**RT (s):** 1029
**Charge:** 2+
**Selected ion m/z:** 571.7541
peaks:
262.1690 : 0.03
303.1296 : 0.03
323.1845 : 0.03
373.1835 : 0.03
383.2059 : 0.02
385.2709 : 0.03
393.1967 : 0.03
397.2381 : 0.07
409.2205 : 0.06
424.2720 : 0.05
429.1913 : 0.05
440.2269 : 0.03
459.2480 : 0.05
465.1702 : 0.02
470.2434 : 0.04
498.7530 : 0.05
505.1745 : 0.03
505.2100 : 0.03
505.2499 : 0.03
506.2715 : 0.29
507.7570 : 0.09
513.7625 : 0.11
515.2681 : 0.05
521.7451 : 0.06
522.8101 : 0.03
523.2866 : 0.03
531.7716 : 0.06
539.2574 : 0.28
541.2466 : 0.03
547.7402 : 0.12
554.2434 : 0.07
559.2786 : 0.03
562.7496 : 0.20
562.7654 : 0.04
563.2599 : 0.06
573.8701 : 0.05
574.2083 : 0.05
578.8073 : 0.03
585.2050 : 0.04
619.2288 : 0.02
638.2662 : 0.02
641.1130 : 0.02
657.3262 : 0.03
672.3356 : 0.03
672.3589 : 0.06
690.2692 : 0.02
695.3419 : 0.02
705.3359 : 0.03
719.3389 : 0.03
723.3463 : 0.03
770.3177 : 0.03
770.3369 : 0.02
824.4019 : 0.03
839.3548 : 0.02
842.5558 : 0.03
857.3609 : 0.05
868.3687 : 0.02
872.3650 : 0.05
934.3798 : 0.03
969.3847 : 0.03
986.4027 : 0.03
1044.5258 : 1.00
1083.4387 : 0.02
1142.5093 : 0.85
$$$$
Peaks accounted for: 409.22 y3 +SFR, 506.27 y4 +P, 770.32 y6 +PS(ph), 857.36 y7 +S, 373.18 b3 +ERS, 470.24 b4 +P, 672.34 y6-H3PO4, 839.35 y7-H2O, 539.26 b5-H3PO4, 619.23 b5-H2O, 723.35 b7-H3PO4, 562.75 precursor-H2O++
Suggested sequence: ERSPS(ph)PSFR - 0.99
Mods: phosphorylation on S5 | Chemical formula: C45H72N15O18P | Theoretical neutral mass: 1141.4917 Da | Precursor error: +1.7 ppm | Backbone bonds with an ion: 5 of 8 | Neutral mass: 1141.494 Da

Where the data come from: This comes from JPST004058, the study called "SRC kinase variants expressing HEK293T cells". Sample source (organism): Homo sapiens. The sample: strain: HEK293T; material: cell lysate; extract: TiO2 phosphopeptide enrichment; genotype: GFP only (control). enzyme=trypsin.